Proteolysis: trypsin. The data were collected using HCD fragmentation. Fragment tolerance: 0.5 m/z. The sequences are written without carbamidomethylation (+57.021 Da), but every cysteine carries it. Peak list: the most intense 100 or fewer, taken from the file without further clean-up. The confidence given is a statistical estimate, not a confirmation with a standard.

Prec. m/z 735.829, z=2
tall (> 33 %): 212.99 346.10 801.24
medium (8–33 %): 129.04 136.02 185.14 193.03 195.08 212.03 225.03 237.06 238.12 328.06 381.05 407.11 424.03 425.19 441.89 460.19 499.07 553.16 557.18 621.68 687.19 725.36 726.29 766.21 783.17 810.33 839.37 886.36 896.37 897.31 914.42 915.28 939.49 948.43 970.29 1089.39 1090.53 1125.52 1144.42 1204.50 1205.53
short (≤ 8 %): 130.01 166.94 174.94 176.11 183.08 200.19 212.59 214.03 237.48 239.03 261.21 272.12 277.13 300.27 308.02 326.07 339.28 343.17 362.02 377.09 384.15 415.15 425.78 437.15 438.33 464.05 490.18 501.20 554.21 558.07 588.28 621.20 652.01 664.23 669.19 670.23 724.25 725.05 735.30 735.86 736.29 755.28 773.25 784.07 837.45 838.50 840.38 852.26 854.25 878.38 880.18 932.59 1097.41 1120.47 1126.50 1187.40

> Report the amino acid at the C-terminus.
Aspartate (D).

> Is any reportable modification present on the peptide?
No modification to report.

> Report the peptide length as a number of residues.
Length: 13 residues.

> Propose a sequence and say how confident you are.
HSTVFDNLPNPDD, 99%

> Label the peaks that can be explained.
225.03	b2
308.02	b3-18
326.07	b3
328.06	y3-18
346.10	y3
407.11	b4-18
425.19	b4
460.19	y4
557.18	y5
558.07	y5 isotope
670.23	y6
687.19	b6
801.24	b7
886.36	a8
896.37	b8-18
897.31	b8-18 isotope
914.42	b8
915.28	b8 isotope
1125.52	b10
1126.50	b10 isotope
1204.50	b11-18
1205.53	b11-17

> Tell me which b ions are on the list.
b2, b3, b4, b6, b7, b8 and b10.